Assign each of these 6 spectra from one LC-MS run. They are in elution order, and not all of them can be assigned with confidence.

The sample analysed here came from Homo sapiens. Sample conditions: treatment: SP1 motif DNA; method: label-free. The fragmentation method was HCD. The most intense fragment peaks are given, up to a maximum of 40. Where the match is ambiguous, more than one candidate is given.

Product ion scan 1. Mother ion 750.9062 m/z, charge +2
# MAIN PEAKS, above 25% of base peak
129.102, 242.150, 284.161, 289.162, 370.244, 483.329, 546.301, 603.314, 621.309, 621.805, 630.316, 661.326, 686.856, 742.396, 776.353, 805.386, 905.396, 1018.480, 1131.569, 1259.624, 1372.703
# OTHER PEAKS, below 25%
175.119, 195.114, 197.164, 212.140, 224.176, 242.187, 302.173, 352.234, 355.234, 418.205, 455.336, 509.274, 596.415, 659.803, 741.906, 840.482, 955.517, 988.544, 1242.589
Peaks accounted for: 1018.48 = y8+, 905.40 = y7+, 546.30 = y4+, 742.40 = parent-NH3++, 289.16 = y2+, 1131.57 = y9+, 661.33 = y5+, 686.86 = y11++, 242.15 = internal-LQ, 630.32 = y10++, 776.35 = y6+, 621.81 = y10-NH3++, 1259.62 = y10+, 483.33 = b4+, 1372.70 = y11+, 621.31 = y10-H2O++, 370.24 = b3+, 175.12 = y1+, 596.42 = b5+, 355.23 = internal-LQL, 352.23 = b3-H2O+, 1242.59 = y10-NH3+, 242.19 = b2+, 955.52 = b8+, 741.91 = parent-H2O++, 418.21 = y3+, 455.34 = a4+, 840.48 = b7+, 224.18 = b2-H2O+
Best hit: KLQLLEDDKENR
Conf.: 99%
Precursor error: +2.3 ppm
Backbone bonds with an ion: 11 of 11
Source protein: Poly [ADP-ribose] polymerase 1 (PARP1, P09874)
Taxon: Homo sapiens

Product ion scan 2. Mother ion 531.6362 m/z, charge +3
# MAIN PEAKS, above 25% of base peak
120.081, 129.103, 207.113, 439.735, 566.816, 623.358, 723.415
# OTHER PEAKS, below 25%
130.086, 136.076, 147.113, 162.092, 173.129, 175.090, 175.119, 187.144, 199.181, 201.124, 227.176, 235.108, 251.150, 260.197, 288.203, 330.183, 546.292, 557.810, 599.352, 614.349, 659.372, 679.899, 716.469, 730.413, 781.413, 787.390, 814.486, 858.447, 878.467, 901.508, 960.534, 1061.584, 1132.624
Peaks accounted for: 120.08 = imm F, 129.10 = y1-H2O+, 207.11 = a2+, 566.82 = y10++, 723.42 = y13++, 623.36 = y11++, 679.90 = y12++, 235.11 = b2+, 147.11 = y1+, 201.12 = internal-SL, 173.13 = internal-SL-CO, 199.18 = internal-LL-CO, 1132.62 = y10+, 1061.58 = y9+, 330.18 = b3-H2O+, 130.09 = y1-NH3+, 227.18 = internal-LL, 557.81 = y10-H2O++, 716.47 = y6+, 614.35 = y11-H2O++, 960.53 = y8+
Best hit: FSLLATEDKEALKK
Conf.: 98%
Precursor error: +2.9 ppm
Backbone bonds with an ion: 8 of 13
Source protein: Poly [ADP-ribose] polymerase 1 (PARP1, P09874)
Taxon: Homo sapiens

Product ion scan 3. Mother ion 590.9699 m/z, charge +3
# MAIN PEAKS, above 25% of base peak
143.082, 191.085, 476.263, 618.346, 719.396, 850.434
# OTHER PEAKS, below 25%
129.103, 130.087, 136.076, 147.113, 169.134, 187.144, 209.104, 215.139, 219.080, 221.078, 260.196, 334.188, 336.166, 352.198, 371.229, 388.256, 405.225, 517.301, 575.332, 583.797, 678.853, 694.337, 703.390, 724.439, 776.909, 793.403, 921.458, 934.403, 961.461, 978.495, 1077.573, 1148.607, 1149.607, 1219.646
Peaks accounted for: 143.08 = internal-AA, 191.09 = a2+, 719.40 = y6+, 850.43 = y7+, 476.26 = internal-PVHAA, 618.35 = y5+, 575.33 = internal-PVHAAV, 334.19 = internal-PVH, 678.85 = y12++, 776.91 = y14++, 129.10 = y1-H2O+, 219.08 = b2+, 147.11 = y1+, 405.23 = internal-PVHA, 517.30 = y4+, 1219.65 = y11+, 793.40 = b8+, 694.34 = b7+, 1149.61 = y10+ isotope, 388.26 = y3+, 978.50 = y8+, 1077.57 = y9+, 921.46 = b9+, 1148.61 = y10+, 961.46 = y8-NH3+, 260.20 = y2+, 209.10 = internal-HA, 130.09 = y1-NH3+, 371.23 = y3-NH3+
Best hit: SMPVHAAVQMTTEQLK
Conf.: 99%
Precursor error: +4.2 ppm
Backbone bonds with an ion: 13 of 15
Source protein: Helicase-like transcription factor (HLTF, Q14527)
Taxon: Homo sapiens

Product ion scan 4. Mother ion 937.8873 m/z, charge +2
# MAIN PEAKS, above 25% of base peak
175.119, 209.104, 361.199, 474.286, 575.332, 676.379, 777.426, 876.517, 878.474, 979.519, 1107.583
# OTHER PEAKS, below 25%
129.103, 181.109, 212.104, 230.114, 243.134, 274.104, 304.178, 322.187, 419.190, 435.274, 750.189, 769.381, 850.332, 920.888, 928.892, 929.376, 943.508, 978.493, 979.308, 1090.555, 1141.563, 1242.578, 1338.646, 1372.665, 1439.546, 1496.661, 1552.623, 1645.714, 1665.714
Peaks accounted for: 878.47 = y7+, 979.52 = y8+, 777.43 = y6+, 361.20 = y2+, 1107.58 = y9+, 676.38 = y5+, 175.12 = y1+, 474.29 = y3+, 575.33 = y4+, 928.89 = parent-H2O++, 230.11 = internal-QT, 212.10 = internal-QT-H2O, 979.31 = b8-H2O+, 929.38 = parent-NH3++, 1090.56 = y9-NH3+
Best hit: TC[Carbamidomethyl]C[Carbamidomethyl]AN[Deamidated]C[Carbamidomethyl]QTTTTTLWR
Conf.: 75%
Could also be: TC[Carbamidomethyl]C[Carbamidomethyl]ANC[Carbamidomethyl]QTTTTTLWR isolated at M+1 (confidence 15%)
A deamidated peptide is hard to tell from a heavier isotope of the unmodified one.
Source protein: Endothelial transcription factor GATA-2 (GATA2, P23769)
Taxon: Homo sapiens

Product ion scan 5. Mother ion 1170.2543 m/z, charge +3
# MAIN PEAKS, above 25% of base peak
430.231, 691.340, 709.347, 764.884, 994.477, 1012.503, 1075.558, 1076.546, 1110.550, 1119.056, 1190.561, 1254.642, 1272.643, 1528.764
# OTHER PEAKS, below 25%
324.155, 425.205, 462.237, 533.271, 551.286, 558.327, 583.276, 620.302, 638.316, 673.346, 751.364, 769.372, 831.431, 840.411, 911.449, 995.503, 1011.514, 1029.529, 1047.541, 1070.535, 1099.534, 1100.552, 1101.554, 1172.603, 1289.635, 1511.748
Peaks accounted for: 1119.06 = y24++, 1528.76 = y16+, 1272.64 = b13+, 1254.64 = b13-H2O+, 430.23 = y4+, 764.88 = y16++, 1110.55 = y24-NH3++, 1190.56 = y12+, 831.43 = y8+, 1070.54 = y23++, 1511.75 = y16-NH3+, 673.35 = y6+, 425.21 = internal-PPET, 1029.53 = b10+, 1101.55 = b11+ isotope, 1100.55 = b11+, 551.29 = internal-PPPSTA, 324.16 = internal-PPE, 558.33 = y5+, 1289.64 = y13+, 583.28 = internal-PPETSA, 1011.51 = b10-H2O+
Best hit: IFPPETSASVAATPPPSTASAPAAVNSSASADKPLSN
Conf.: 90%
Precursor error: +1.2 ppm
Backbone bonds with an ion: 11 of 36
Source protein: Poly [ADP-ribose] polymerase 1 (PARP1, P09874)
Taxon: Homo sapiens

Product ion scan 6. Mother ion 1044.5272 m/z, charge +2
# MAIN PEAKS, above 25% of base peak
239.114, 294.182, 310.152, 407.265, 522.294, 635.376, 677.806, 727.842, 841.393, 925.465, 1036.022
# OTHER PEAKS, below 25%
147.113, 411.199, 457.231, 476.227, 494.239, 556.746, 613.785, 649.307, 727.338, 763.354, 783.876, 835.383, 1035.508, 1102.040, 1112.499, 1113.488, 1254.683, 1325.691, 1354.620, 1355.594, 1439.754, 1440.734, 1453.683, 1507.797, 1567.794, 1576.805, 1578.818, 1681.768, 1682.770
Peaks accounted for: 677.81 = b12++, 294.18 = y2+, 239.11 = b2+, 841.39 = b15++, 407.27 = y3+, 310.15 = b3+, 522.29 = y4+, 1036.02 = parent-NH3++, 925.47 = y16++, 635.38 = y5+, 556.75 = b10++, 763.35 = b7+, 1453.68 = b13+, 1682.77 = b15+ isotope, 147.11 = y1+, 1354.62 = b12+, 727.34 = b13++, 1325.69 = y11+, 457.23 = internal-DLEV, 783.88 = b14++, 1576.81 = y13+, 1439.75 = y12+, 1681.77 = b15+, 1035.51 = parent-H2O++, 649.31 = b6+, 411.20 = b4+, 1254.68 = y10+, 494.24 = b5-H2O+
Best hit: THATTHNAYDLEVIDIFK
Conf.: 99%
Precursor error: +3.6 ppm
Backbone bonds with an ion: 14 of 17
Source protein: Poly [ADP-ribose] polymerase 1 (PARP1, P09874)
Taxon: Homo sapiens